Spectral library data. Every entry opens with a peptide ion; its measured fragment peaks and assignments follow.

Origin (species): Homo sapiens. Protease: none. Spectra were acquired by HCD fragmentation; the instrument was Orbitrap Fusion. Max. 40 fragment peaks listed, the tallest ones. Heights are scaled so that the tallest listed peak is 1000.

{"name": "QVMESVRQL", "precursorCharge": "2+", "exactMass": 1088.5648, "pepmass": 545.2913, "Mz": [84.045, 84.081, 86.094, 86.097, 97.599, 104.054, 129.103, 159.093, 182.131, 183.115, 185.167, 200.141, 210.126, 213.162, 218.152, 228.137, 240.137, 245.079, 261.093, 328.190, 342.152, 347.196, 416.266, 431.161, 448.245, 501.256, 514.199, 515.336, 532.210, 536.291, 602.369, 634.327, 643.243, 731.413, 763.371, 860.388, 862.455, 873.410, 878.399, 991.484], "intensity": [58, 70, 48, 489, 44, 148, 233, 155, 152, 154, 516, 147, 61, 229, 108, 59, 73, 56, 59, 43, 45, 38, 79, 46, 86, 96, 43, 43, 40, 515, 233, 89, 47, 186, 92, 47, 411, 49, 1000, 145], "label": ["immonium E-H2O", "", "", "immonium L/I", "", "immonium M", "", "", "", "", "", "a2", "b2-H2O", "", "", "b2", "", "", "", "", "b3-NH3", "", "y3", "", "", "", "", "y4", "", "prec-H2O^2+", "y5", "", "", "y6", "", "", "y7", "", "", ""]}
Conf.: confident

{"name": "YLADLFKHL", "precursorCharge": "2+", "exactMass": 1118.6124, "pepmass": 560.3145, "Mz": [84.045, 84.081, 86.097, 91.055, 110.072, 120.081, 129.103, 132.103, 136.070, 136.076, 159.066, 173.130, 173.483, 200.141, 201.125, 226.156, 229.120, 231.126, 246.147, 249.162, 251.152, 269.163, 276.173, 277.157, 300.158, 397.259, 422.745, 504.277, 544.332, 695.376, 773.445, 777.421, 826.475, 843.309, 843.479, 844.482, 872.485, 876.489, 957.567, 990.529], "intensity": [44, 391, 602, 45, 221, 206, 549, 75, 39, 1000, 51, 39, 58, 40, 54, 58, 44, 182, 56, 484, 53, 245, 53, 137, 114, 45, 39, 40, 54, 117, 66, 50, 42, 55, 111, 315, 61, 94, 45, 41], "label": ["", "immonium K-NH3", "immonium L/I", "", "immonium H", "immonium F", "", "y1", "", "immonium Y", "", "", "", "", "int(DL-CO)", "", "int(DL)", "", "", "a2", "y2-H2O", "y2", "int(FK)", "b2", "int(LAD)", "y3", "", "", "y4", "", "", "", "", "", "y7", "", "", "", "", ""]}
Conf.: confident

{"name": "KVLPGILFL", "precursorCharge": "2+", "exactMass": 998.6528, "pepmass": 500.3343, "Mz": [84.081, 86.096, 101.107, 120.081, 129.102, 132.102, 155.081, 173.480, 183.149, 197.165, 228.170, 233.165, 240.171, 261.160, 268.165, 279.170, 313.260, 323.244, 324.228, 341.254, 353.255, 361.252, 381.250, 392.254, 434.786, 454.339, 491.328, 494.334, 495.329, 528.318, 580.418, 590.403, 608.413, 659.412, 693.502, 703.485, 721.497, 755.480, 772.498, 868.564], "intensity": [267, 545, 23, 1000, 89, 258, 131, 31, 25, 120, 22, 73, 50, 59, 258, 383, 54, 81, 25, 358, 98, 61, 192, 55, 147, 26, 28, 30, 73, 60, 44, 28, 320, 422, 50, 24, 665, 20, 21, 273], "label": ["immonium K-NH3", "immonium L/I", "a1", "immonium F", "", "y1", "int(PG)", "", "", "", "b2", "", "", "y2-H2O", "int(LPG)", "y2", "a3", "b3-H2O", "b3-NH3", "b3", "", "b7^2+", "int(LPGI)", "y3", "b8^2+", "", "prec-H2O^2+", "", "b5", "int(PGILF)", "a6", "b6-H2O", "b6", "y6", "a7", "b7-H2O", "b7", "", "y7", "b8"]}
Conf.: confident

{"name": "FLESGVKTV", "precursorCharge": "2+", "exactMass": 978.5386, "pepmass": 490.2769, "Mz": [84.044, 84.081, 86.096, 118.086, 120.081, 129.102, 136.076, 143.118, 157.134, 173.129, 173.484, 185.129, 201.124, 219.134, 233.165, 261.160, 272.161, 274.103, 327.167, 347.172, 347.229, 373.173, 382.691, 390.203, 396.173, 431.691, 440.204, 440.730, 481.272, 503.320, 584.305, 590.351, 602.317, 701.384, 719.393, 752.406, 832.479, 858.465, 862.469, 957.537], "intensity": [47, 230, 667, 125, 1000, 635, 138, 67, 76, 122, 85, 100, 62, 83, 648, 339, 56, 67, 52, 83, 145, 48, 63, 76, 62, 102, 318, 120, 71, 57, 50, 214, 63, 103, 537, 64, 54, 55, 72, 103], "label": ["immonium E-H2O", "immonium K-NH3", "immonium L/I", "y1", "immonium F", "", "", "", "", "", "", "", "y2-H2O", "y2", "a2", "b2", "", "int(ESG)", "", "", "y3", "int(ESGV)", "", "b3", "", "", "", "", "prec-H2O^2+", "y5", "", "y6", "", "y7-H2O", "y7", "", "y8", "", "b8", ""]}
Conf.: confident

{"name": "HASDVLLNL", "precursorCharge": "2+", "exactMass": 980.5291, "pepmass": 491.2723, "Mz": [84.081, 86.096, 87.055, 110.071, 129.102, 132.102, 141.102, 166.086, 181.108, 183.113, 187.108, 200.139, 209.103, 211.108, 212.092, 228.134, 229.118, 246.145, 251.150, 296.136, 296.197, 312.161, 342.202, 359.229, 368.703, 393.152, 411.163, 425.725, 464.226, 482.236, 482.268, 482.760, 510.231, 595.320, 605.305, 623.315, 708.404, 736.399, 850.442, 851.432], "intensity": [86, 1000, 135, 220, 82, 125, 31, 57, 70, 25, 59, 60, 227, 27, 90, 166, 159, 367, 28, 36, 45, 32, 72, 58, 189, 47, 224, 82, 26, 104, 41, 88, 376, 95, 43, 837, 44, 580, 168, 167], "label": ["", "immonium L/I", "immonium N", "immonium H", "", "y1", "", "", "a2", "", "", "", "b2", "", "", "y2-H2O", "y2-NH3", "y2", "", "b3", "", "b6^2+", "y3-NH3", "y3", "b7^2+", "b4-H2O", "b4", "b8^2+", "", "a5", "prec-H2O^2+", "prec-NH3^2+", "b5", "a6", "b6-H2O", "b6", "a7", "b7", "b8", ""]}
Conf.: confident

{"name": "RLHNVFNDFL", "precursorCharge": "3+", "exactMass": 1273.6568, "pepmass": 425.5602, "Mz": [87.055, 88.039, 103.054, 110.071, 112.087, 120.081, 132.102, 186.124, 190.132, 204.129, 225.171, 242.198, 253.166, 261.151, 262.119, 270.193, 279.171, 288.175, 296.688, 310.685, 343.268, 370.222, 377.146, 379.256, 384.220, 389.241, 407.252, 441.241, 490.241, 493.300, 498.755, 504.268, 521.295, 558.292, 572.289, 592.369, 620.363, 739.436, 767.431, 996.501], "intensity": [56, 26, 37, 47, 26, 932, 259, 28, 31, 44, 36, 26, 23, 223, 26, 39, 24, 36, 143, 142, 23, 34, 59, 30, 35, 20, 182, 88, 59, 33, 1000, 27, 177, 118, 110, 126, 170, 22, 48, 142], "label": ["immonium N", "immonium D", "", "immonium H", "immonium R-NH3", "immonium F", "y1", "", "", "b3^2+", "", "a2", "b2-NH3", "b4^2+", "int(FN)", "b2", "y2", "", "", "b5^2+", "", "", "int(FND)", "a3", "b6^2+", "b3-H2O", "b3", "b7^2+", "b8-NH3^2+", "a4", "b8^2+", "b4-NH3", "b4", "", "b9^2+", "a5", "b5", "a6", "b6", "b8"]}
Conf.: confident